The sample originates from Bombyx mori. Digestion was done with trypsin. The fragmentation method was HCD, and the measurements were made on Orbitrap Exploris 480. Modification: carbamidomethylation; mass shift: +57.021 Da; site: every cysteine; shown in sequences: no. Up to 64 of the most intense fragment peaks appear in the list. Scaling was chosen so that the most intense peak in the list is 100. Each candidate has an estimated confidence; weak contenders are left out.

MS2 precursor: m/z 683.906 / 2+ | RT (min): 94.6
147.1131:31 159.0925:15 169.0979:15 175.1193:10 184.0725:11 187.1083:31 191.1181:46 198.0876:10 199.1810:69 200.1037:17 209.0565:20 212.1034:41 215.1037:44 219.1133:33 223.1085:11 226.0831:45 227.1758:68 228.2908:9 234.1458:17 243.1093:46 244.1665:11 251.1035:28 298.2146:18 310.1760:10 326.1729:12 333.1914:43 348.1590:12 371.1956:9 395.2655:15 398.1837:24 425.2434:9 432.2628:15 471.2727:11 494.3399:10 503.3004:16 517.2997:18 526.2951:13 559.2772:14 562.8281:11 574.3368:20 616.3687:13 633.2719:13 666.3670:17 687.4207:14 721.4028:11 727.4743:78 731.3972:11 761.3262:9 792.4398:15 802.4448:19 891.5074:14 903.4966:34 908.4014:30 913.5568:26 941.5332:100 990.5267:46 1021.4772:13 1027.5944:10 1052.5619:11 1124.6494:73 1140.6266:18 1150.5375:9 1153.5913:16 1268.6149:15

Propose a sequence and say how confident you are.
LLAQPLDVLQEK
Estimated probability: 0.90

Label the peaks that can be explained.
147.1131 y1 | 199.1810 a2 | 227.1758 b2 | 298.2146 b3 | 326.1729 int PLD | 371.1956 int LQE | 425.2434 int PLDV | 471.2727 y8++ | 517.2997 y4 | 526.2951 y9-H2O++ | 616.3687 y5 | 731.3972 y6 | 941.5332 y8 | 1052.5619 y9-NH3 | 1140.6266 y10
Another precursor seems to contribute: VDYSTDLAAVWK (2+, m/z 684.35): 215.1037 b2 | 333.1914 y2 | 432.2628 y3 | 503.3004 y4 | 574.3368 y5 | 687.4207 y6 | 802.4448 y7 | 903.4966 y8 | 990.5267 y9 | 1153.5913 y10 | 1268.6149 y11